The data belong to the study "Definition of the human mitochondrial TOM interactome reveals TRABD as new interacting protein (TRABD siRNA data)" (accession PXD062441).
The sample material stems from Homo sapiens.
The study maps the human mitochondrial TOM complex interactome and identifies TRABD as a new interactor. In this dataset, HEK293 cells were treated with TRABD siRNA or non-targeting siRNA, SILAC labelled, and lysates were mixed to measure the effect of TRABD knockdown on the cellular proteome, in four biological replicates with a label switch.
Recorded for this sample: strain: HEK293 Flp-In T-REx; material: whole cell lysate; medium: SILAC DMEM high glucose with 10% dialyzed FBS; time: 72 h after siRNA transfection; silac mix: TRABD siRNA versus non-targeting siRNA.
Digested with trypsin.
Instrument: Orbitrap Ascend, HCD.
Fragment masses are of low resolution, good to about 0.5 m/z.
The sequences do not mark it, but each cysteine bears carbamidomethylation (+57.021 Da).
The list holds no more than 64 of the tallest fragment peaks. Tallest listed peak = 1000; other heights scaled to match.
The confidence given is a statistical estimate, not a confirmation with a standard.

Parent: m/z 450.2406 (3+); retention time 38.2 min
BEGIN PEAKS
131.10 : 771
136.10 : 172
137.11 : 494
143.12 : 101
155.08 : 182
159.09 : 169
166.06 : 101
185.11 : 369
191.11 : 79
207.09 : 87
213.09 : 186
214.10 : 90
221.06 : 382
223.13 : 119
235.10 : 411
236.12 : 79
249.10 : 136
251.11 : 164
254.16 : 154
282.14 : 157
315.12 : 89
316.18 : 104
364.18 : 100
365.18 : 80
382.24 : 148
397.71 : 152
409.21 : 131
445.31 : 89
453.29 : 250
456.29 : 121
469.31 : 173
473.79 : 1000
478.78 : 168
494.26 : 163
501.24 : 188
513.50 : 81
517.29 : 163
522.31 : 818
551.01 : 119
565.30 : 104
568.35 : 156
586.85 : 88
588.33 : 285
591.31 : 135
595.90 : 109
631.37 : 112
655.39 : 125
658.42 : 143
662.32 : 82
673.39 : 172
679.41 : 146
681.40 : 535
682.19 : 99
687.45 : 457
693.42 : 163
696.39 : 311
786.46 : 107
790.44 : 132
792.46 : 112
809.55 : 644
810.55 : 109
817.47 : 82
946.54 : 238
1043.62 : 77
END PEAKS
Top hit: SAFPHLQDAQVK(+8.01) - confident, 99%
Intensity explained: 45%; Cleavages seen: 11 of 11; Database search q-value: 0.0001; Protein match: Exportin-1 (XPO1, O14980); Position in protein: 984-995; Precursor neutral mass: 1347.700 Da; Stretches of unproven order: none
Ion assignments: a2 131.10; y1-H2O 137.11; y1 155.08; b2 159.09; y2 254.16; y3 382.24; y4 453.29; y8++ 473.79; y9++ 522.31; y5 568.35; y10++ 595.90; y11++ 631.37; y6-NH3 679.41; y6 696.39; y7-NH3 792.46; y7 809.55; y7 M+1 810.55; y8 946.54; y9 1043.62